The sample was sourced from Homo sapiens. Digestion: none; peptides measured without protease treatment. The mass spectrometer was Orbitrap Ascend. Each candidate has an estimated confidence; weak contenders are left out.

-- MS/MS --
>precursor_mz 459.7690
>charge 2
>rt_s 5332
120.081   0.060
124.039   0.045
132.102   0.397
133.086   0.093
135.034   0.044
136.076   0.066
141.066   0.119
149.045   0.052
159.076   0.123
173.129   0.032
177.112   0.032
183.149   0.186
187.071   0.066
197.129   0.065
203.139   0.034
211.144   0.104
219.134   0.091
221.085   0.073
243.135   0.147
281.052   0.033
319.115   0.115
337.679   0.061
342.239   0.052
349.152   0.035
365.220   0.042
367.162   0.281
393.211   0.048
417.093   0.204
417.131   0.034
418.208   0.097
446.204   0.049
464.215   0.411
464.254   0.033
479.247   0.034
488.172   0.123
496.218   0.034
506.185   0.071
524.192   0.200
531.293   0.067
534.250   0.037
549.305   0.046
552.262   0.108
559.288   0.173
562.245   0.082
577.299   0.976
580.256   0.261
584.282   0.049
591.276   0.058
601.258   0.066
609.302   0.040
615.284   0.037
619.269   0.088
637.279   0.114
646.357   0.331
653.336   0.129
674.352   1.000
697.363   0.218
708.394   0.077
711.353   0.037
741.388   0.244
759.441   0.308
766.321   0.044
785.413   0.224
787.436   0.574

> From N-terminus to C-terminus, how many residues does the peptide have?
A total of 9 residues.

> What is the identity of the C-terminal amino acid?
That is leucine or isoleucine (L/I).

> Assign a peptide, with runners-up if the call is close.
LPPGPDPLL
How sure: 98%

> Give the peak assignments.
132.102  y1
183.149  a2
211.144  b2
342.239  y3
365.220  b4
367.162  internal PGPD
464.215  internal PPGPD
549.305  a6
559.288  b6-H2O
577.299  b6
646.357  a7
674.352  b7
708.394  y7
759.441  a8
787.436  b8

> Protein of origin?
Pro-interleukin-16 (IL16, Q14005), residues 934 to 942.

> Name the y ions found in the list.
y1, y3 and y7.

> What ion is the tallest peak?
The signal at m/z 674.352 corresponds to b7, namely the first 7 residues (LPPGPDP), charge 1+.